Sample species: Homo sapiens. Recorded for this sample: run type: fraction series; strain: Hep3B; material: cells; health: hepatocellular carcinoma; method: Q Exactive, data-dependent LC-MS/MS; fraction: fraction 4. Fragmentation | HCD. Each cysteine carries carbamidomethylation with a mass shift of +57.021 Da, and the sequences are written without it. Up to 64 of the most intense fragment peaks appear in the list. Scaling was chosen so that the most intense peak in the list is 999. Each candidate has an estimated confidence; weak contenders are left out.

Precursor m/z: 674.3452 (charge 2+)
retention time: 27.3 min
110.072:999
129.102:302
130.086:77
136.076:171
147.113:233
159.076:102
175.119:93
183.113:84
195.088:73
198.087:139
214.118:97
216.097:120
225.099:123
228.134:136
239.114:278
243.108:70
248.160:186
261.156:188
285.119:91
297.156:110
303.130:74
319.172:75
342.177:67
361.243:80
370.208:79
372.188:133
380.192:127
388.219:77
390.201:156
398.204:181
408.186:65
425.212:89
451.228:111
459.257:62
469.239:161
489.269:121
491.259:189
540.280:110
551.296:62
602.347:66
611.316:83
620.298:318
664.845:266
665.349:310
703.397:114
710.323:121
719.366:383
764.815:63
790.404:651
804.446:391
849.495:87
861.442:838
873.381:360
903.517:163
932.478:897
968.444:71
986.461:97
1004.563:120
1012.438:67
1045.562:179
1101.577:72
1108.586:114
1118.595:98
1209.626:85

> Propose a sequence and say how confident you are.
GTGSLAAAVETASGR
Confidence in the match: 0.99
Close rivals: none close

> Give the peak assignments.
932.48 y10
861.44 y9
790.40 y8
719.37 y7
620.30 y6
491.26 y5
398.20 b5-H2O
1045.56 y11
469.24 b6-H2O
198.09 b3-H2O
216.10 b3
540.28 b7-H2O
159.08 b2
214.12 internal AAA
175.12 y1
285.12 b4-H2O
611.32 b8-H2O
319.17 y3
303.13 b4